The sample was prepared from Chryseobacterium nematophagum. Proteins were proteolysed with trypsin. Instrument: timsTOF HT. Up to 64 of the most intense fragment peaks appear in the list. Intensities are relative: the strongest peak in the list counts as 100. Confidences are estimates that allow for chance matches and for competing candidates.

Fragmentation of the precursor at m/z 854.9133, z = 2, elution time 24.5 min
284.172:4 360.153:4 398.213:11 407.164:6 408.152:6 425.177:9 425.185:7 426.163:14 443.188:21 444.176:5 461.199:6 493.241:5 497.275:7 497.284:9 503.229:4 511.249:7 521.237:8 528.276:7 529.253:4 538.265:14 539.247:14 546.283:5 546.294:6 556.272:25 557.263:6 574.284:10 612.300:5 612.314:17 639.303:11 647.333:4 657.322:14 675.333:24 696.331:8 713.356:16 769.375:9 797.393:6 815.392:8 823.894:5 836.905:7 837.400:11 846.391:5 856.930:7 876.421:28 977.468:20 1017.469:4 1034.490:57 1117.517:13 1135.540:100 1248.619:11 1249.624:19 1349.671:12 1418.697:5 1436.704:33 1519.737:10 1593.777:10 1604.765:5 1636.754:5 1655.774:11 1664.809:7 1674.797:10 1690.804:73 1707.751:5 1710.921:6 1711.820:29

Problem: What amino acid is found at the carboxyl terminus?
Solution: Residue: lysine (K).

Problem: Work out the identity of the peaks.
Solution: y2+ = 284.172, y3+ = 398.213, y4+ = 497.284, y5+ = 612.314, y6+ = 713.356, y7+ = 876.421, y8+ = 977.468, y9+ = 1034.490, y10+ = 1135.540, y11+ = 1248.619, y12+ = 1349.671, y13+ = 1436.704, y14++ = 769.375, b4+ = 360.153, b5+ = 461.199, b6+ = 574.284, b7+ = 675.333, y6-NH3+ = 696.331, y9-NH3+ = 1017.469, y10-H2O+ = 1117.517, y13-H2O+ = 1418.697, y14-H2O+ = 1519.737, b5-H2O+ = 443.188, b5-NH3+ = 444.176, b6-H2O+ = 556.272, b6-NH3+ = 557.263, b7-H2O+ = 657.322, b9-H2O+ = 815.392, a7+ = 647.333, prec-NH3++ = 846.391

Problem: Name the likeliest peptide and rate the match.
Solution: NGTSTITGTYTDVNHK (0.99)